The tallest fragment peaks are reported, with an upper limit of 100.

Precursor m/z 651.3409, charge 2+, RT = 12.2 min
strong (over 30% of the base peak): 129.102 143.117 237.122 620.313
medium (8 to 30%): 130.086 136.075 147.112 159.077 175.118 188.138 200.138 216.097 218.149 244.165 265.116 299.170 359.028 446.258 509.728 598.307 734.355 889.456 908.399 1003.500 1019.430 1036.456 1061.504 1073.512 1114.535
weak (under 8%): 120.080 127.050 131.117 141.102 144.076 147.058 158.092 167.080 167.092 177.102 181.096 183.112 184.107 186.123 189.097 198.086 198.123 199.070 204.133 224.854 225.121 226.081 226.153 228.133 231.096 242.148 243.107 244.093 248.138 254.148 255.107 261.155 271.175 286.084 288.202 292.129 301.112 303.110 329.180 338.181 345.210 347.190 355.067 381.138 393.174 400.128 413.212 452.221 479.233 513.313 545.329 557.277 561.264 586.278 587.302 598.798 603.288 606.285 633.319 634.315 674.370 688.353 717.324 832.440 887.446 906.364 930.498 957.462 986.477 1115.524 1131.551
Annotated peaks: {"143.12": "a1", "129.10": "y1-H2O", "1003.50": "y10", "200.14": "y2-H2O", "147.11": "y1", "299.17": "b2", "216.10": "GGT internal", "1114.54": "y11-NH3", "889.46": "y9", "218.15": "y2", "446.26": "y4", "130.09": "y1-NH3", "347.19": "y3", "1131.55": "y11", "832.44": "y8", "329.18": "y3-H2O", "545.33": "y5", "986.48": "y10-NH3", "557.28": "y11-H2O++", "452.22": "b4-H2O", "271.18": "a2", "198.09": "GGT-H2O internal", "413.21": "b3", "674.37": "y6"}
Peptide: (+57.02)-IQNGGTEVVEAK (prob. 0.90)
Modifications: carbamidomethylation on the N-terminus
Calculated monoisotopic mass: 1300.6623 Da
Precursor error: +3.8 ppm
Intensity explained: 39%
Bonds covered: 10 of 11
Order not fixed by the main ion series: G5-T6

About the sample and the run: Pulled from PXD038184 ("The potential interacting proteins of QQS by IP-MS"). This sample is of Arabidopsis thaliana origin. Sample details: material: anthers; time: flower stage 12-15; extract: immunoprecipitate. The enzyme used for digestion was trypsin. Spectra were acquired by HCD fragmentation; the instrument was LTQ.